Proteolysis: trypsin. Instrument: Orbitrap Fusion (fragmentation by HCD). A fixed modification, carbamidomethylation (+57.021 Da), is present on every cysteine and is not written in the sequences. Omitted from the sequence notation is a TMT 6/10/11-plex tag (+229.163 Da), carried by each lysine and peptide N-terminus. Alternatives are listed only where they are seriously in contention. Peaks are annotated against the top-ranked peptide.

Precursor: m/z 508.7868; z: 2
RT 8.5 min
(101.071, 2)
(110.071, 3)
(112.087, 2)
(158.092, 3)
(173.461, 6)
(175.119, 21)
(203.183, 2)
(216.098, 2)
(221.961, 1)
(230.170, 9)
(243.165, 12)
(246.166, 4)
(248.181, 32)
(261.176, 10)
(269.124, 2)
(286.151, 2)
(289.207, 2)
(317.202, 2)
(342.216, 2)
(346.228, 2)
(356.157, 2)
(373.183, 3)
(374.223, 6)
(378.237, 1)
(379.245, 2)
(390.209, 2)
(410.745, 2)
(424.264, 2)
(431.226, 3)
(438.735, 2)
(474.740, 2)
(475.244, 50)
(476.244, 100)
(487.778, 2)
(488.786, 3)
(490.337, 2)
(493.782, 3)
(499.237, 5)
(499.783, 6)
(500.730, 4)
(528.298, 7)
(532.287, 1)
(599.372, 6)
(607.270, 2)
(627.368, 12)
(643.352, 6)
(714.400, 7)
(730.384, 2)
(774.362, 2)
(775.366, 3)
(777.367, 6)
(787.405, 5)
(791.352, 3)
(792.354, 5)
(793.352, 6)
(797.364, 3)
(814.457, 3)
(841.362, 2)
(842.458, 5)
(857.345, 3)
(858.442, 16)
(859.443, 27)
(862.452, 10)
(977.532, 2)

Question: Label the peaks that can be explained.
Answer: 175.119 = y1, 390.209 = y3, 643.352 = y6, 730.384 = y7, 374.223 = b2, 528.298 = b4, 627.368 = b5, 714.400 = b6, 842.458 = b7, 158.092 = y1-NH3, 286.151 = y2-NH3, 373.183 = y3-NH3, 346.228 = a2, 599.372 = a5, 814.457 = a7, 499.783 = prec-H2O++, 101.071 = imm Q, 112.087 = imm R-NH3, 230.170 = whole tag

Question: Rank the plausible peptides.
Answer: {"GSPGVSQR": "99%"}

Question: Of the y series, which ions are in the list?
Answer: y1, y3, y6 and y7.

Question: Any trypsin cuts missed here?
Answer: No missed sites.